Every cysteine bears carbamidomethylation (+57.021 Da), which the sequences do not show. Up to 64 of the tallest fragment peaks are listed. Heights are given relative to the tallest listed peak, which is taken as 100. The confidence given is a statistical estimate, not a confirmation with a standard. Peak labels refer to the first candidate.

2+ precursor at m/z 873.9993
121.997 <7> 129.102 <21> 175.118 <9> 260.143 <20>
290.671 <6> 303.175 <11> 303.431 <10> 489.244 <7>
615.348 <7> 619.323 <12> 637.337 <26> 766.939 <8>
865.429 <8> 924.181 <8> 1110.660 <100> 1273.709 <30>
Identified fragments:
175.118	y1+
303.175	y3+
489.244	y5+
1110.660	y11+
1273.709	y12+
766.939	y14++
637.337	b5+
619.323	b5-H2O+
260.143	internal-MK
Rank 1: LTMKYPAVILKGEGAR
Assignment confidence: probable
Modifications: none | Molecular formula: C79H135N21O21S | Calculated monoisotopic mass: 1745.9862 Da | Mass error: -1.2 ppm | Cleavages seen: 6 of 15 | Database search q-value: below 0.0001 | Protein: FeS cluster formation protein (BATR1942_14250, A0ABM5M0W1) | Species: Bacillus atrophaeus

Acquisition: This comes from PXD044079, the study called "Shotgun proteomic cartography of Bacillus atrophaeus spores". Sample from Bacillus atrophaeus ATCC 9372. The sample: strain: ATCC 9372; material: spores; extract: SDS-PAGE single band, trypsin digest. Peptides were generated by digestion with trypsin. For these measurements the instrument was Q Exactive HF.